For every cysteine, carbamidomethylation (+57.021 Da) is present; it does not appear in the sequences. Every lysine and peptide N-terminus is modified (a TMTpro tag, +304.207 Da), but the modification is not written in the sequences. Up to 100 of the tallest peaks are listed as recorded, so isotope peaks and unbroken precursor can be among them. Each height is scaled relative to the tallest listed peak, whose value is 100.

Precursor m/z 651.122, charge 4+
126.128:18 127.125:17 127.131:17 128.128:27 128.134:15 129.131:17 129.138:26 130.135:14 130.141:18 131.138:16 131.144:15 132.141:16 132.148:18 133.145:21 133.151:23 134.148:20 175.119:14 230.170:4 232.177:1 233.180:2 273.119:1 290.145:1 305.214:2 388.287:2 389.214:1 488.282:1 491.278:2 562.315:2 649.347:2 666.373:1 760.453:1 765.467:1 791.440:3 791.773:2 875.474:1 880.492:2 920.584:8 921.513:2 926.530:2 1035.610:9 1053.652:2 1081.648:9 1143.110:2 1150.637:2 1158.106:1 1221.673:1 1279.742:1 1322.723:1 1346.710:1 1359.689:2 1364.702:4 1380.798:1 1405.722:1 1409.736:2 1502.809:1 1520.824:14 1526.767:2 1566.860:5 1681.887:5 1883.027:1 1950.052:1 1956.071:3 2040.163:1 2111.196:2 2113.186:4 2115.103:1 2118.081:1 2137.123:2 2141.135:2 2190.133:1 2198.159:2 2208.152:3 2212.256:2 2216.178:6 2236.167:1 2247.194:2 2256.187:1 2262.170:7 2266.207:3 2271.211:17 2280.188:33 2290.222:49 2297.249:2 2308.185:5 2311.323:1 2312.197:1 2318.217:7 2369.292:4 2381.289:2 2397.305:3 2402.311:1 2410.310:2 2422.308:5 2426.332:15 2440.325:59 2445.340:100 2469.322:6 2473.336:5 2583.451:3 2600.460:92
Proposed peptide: GEASKPTTADN[Deamidated]KVVDR
Match confidence: very likely
Next best: none
Mods: deamidation on N11 | Bonds covered: 13 of 15 | Protein match: Microtubule-associated protein 6 (Map6, Q63560) | Measured neutral mass: 2600.459 Da | Stretches of unproven order: G1-E2, P6-T7
Assigned peaks: y1 (175.119); y2 (290.145); y3 (389.214); y4 (488.282); y5 (920.584); y6 (1035.610); y7 (1150.637); y8 (1221.673); y9 (1322.723); y11 (1520.824); y13 (2040.163); y14 (2111.196); b2 (491.278); b3 (562.315); b4 (649.347); b5 (1081.648); b7 (1279.742); b8 (1380.798); b10 (1566.860); b11 (1681.887); y2-NH3 (273.119); y11-H2O (1502.809); b15-NH3 (2410.310); a5 (1053.652); tag ion (305.214); reporter (126.128); reporter (127.125); reporter (127.131); reporter (128.128); reporter (128.134); reporter (129.131); reporter (129.138); reporter (130.135); reporter (130.141); reporter (131.138); reporter (131.144); reporter (132.141); reporter (132.148); reporter (133.145); reporter (133.151); reporter (134.148)

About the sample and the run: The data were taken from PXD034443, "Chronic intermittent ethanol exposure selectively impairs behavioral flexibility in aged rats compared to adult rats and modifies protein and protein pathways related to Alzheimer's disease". Source organism: Rattus norvegicus. Sample details: material: hippocampus; time: young adult (8 weeks old at start); tmt mix: ethanol gavage and water gavage rats; fraction: 23. Protease: trypsin. The peptides were measured on Q Exactive HF.